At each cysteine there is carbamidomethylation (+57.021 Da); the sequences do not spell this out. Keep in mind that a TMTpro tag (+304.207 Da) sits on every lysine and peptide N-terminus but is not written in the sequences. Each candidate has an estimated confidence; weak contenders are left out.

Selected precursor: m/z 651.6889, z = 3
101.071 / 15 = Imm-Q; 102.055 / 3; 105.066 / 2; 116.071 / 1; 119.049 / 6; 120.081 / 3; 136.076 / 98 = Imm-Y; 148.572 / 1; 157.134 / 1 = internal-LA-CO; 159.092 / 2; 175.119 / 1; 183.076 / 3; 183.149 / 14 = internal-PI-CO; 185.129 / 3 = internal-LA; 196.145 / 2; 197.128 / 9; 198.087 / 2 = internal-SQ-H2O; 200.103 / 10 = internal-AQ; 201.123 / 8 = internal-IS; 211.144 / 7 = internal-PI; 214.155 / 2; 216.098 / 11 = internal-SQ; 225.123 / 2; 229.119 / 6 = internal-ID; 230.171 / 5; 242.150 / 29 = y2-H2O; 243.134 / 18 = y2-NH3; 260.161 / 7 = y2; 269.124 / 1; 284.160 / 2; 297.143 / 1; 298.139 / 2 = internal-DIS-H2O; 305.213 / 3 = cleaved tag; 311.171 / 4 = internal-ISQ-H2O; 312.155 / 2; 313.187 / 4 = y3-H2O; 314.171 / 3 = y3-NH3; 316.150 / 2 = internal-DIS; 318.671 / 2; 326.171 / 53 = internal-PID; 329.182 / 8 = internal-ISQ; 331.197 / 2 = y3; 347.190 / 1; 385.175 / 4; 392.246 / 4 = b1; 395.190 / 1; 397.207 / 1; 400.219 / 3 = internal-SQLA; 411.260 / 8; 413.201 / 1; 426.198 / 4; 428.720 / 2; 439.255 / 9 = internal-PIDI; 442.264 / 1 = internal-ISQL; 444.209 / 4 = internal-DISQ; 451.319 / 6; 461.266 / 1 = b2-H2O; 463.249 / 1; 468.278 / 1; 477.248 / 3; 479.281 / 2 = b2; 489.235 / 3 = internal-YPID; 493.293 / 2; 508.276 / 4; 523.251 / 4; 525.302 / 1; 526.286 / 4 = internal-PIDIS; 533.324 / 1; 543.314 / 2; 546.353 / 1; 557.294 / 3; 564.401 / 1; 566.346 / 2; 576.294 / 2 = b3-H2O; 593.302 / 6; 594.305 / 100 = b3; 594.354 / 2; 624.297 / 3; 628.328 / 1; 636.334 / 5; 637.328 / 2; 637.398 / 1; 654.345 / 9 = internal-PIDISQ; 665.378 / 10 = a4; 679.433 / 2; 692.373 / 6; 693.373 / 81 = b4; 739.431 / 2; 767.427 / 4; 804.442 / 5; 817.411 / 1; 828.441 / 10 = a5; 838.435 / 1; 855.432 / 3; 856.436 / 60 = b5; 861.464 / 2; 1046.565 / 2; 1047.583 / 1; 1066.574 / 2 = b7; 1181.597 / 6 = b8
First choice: SSDVYPIDISQLAQL
Estimated confidence: 99%
Runners-up: none
Precursor error: +1.1 ppm
Matched intensity: 80%
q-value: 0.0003
Measured neutral mass: 1952.045 Da
Order not shown by the fragments: P6-I7, I9-L12, Q14-L15

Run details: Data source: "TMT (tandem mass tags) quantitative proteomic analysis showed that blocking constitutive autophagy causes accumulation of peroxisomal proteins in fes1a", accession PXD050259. The biological material was derived from Arabidopsis thaliana. Sample conditions: material: seedlings; medium: MS solid medium. The proteins underwent trypsin digestion. Instrument: Q Exactive HF, HCD.